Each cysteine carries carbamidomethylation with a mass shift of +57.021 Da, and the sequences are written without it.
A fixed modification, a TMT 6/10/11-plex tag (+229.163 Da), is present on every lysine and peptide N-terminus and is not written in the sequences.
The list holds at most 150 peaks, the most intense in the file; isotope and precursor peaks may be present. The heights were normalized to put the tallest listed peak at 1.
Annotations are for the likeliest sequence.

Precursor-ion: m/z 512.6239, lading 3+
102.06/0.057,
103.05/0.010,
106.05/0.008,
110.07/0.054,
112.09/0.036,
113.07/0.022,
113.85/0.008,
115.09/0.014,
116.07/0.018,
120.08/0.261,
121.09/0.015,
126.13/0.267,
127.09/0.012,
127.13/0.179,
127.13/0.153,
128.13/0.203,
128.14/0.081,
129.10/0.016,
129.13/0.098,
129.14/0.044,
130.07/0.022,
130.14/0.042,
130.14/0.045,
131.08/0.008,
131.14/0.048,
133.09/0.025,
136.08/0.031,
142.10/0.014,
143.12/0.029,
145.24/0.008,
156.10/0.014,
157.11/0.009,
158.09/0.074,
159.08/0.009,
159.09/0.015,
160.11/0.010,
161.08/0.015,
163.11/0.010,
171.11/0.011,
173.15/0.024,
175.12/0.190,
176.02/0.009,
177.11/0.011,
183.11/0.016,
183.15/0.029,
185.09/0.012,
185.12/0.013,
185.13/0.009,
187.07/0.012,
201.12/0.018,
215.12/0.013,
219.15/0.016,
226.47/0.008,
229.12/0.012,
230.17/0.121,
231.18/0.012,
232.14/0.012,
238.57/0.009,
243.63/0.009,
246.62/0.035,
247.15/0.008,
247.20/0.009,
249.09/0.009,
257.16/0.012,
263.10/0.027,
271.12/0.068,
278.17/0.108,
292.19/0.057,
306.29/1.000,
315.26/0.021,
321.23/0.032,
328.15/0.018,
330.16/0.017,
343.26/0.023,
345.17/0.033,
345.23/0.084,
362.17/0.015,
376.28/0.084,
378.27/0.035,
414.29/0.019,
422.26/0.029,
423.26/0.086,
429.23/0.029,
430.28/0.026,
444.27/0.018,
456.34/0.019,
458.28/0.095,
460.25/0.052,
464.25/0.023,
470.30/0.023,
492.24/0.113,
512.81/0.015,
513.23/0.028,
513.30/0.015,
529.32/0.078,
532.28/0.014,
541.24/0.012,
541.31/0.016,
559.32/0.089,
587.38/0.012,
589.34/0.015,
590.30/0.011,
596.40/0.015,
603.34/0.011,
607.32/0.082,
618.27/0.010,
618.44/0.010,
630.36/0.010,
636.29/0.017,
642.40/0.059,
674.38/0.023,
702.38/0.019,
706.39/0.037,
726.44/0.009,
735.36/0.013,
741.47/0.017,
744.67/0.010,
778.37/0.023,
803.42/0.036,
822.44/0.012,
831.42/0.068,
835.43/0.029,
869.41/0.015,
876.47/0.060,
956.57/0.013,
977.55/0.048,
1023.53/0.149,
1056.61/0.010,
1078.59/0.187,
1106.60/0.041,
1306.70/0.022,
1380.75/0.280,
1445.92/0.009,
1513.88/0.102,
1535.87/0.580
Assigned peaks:
175.12,y_1 +R
232.14,y_2 +G
430.28,y_4 +VV
559.32,y_5 +E
1078.59,y_10
343.26,b_1 +L
458.28,b_2 +D
529.32,b_3 +A
642.40,b_4 +I
741.47,b_5 +V
977.55,b_7 +VD(na)
1106.60,b_8 +E
157.11,y_1-18
158.09,y_1-17
215.12,y_2-17
541.31,y_5-18
778.37,y_7-17
315.26,a_1
1535.87,p
102.06,Imm-E
112.09,Imm-R-17
230.17,intact tag
126.13,reporter ion
127.13,reporter ion
127.13,reporter ion
128.13,reporter ion
128.14,reporter ion
129.13,reporter ion
129.14,reporter ion
130.14,reporter ion
130.14,reporter ion
131.14,reporter ion
231.18,intact tag M+1
Leading candidate: LDAIVVDEVVGR and a sodium ion in place of a proton (+21.982 Da), position not fixed by the fragments
How sure: 0.90
Protein match: ABC-type transporter, periplasmic component: PAAT family (H16_A3310, Q0K6J2) | Residues: 186-197 | Protein's organism: Cupriavidus necator

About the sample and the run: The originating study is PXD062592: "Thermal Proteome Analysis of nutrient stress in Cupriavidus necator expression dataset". The specimen is from Cupriavidus necator H16. Sample conditions: strain: H16; material: cells. The digestion used trypsin. MS instrument: Q Exactive. The software merged each recognised isotope cluster into one peak at charge 1.